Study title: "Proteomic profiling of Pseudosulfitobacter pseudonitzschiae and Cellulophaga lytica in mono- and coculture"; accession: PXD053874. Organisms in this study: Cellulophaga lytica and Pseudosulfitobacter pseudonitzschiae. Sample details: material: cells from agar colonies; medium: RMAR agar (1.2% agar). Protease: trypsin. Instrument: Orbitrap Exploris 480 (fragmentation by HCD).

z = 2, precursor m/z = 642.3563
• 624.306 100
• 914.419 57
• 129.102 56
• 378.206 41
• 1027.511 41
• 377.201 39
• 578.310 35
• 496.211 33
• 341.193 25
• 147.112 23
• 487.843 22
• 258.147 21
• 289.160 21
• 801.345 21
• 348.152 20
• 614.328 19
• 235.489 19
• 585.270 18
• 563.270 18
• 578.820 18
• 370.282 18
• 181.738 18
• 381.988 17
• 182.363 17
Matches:
#1 KKIITDEHSGR (confidence 99%)
Modifications: none
Calculated monoisotopic mass: 1282.6993 Da
Error: -1.0 ppm
Explained intensity: 26%
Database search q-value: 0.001
Taxon: Cellulophaga lytica
Stretches of unproven order: T5-D6, E7-R11
Explained peaks:
• 624.306 100 [n/a]
• 914.419 57 [y8]
• 129.102 56 [n/a]
• 378.206 41 [n/a]
• 1027.511 41 [y9]
• 377.201 39 [n/a]
• 578.310 35 [y10++]
• 496.211 33 [n/a]
• 341.193 25 [n/a]
• 147.112 23 [n/a]
• 487.843 22 [n/a]
• 258.147 21 [n/a]
• 289.160 21 [n/a]
• 801.345 21 [y7]
• 348.152 20 [n/a]
• 614.328 19 [n/a]
• 235.489 19 [n/a]
• 585.270 18 [y5]
• 563.270 18 [n/a]
• 578.820 18 [n/a]
• 370.282 18 [b3]
• 181.738 18 [n/a]
• 381.988 17 [n/a]
• 182.363 17 [n/a]